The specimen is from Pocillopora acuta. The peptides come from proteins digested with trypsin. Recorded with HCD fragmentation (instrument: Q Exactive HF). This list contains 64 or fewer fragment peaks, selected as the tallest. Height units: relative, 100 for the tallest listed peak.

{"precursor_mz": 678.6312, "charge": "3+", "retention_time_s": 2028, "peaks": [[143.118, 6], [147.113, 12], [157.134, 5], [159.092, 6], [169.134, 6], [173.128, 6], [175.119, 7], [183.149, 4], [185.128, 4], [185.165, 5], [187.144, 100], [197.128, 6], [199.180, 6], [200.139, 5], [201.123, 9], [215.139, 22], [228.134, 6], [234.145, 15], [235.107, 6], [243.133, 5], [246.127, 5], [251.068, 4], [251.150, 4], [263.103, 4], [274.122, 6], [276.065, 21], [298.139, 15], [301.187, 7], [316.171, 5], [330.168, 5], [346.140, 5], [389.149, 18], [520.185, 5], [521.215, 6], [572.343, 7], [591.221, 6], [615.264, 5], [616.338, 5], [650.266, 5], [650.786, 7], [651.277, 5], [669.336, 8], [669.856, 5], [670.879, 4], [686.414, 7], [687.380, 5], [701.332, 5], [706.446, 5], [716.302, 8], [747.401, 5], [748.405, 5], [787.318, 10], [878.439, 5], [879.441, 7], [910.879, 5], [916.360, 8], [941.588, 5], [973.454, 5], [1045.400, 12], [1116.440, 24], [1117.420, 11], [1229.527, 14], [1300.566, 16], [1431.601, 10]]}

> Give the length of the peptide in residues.
Number of residues: 18.

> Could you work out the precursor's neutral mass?
Using (m/z − 1.00728) × 3, the mass is 2032.872 Da.

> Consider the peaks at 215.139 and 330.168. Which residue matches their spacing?
gap=115.029; residue=aspartate (D); residue mass=115.027

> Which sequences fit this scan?
TIDC(cam)LMALAEEHEGDDSK
Reliability: almost certain

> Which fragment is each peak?
147.11 -> y1; 157.13 -> int AL-CO; 185.13 -> int AL; 187.14 -> a2; 197.13 -> b2-H2O; 215.14 -> b2; 234.15 -> y2; 246.13 -> int C(cam)L-CO; 274.12 -> int C(cam)L; 276.07 -> int DC(cam); 316.17 -> int LMA; 330.17 -> b3; 389.15 -> int IDC(cam); 520.19 -> int DC(cam)LM; 521.22 -> y5; 615.26 -> y11²⁺; 650.27 -> y6; 650.79 -> y12²⁺; 716.30 -> y13²⁺; 787.32 -> y7; 916.36 -> y8; 1045.40 -> y9; 1116.44 -> y10; 1229.53 -> y11; 1300.57 -> y12; 1431.60 -> y13

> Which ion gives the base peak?
m/z 187.144 corresponds to a2, i.e. the first 2 residues (TI), charge 1+, minus CO.

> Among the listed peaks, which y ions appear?
y1, y2, y5, y6, y7, y8, y9, y10, y11, y12 and y13.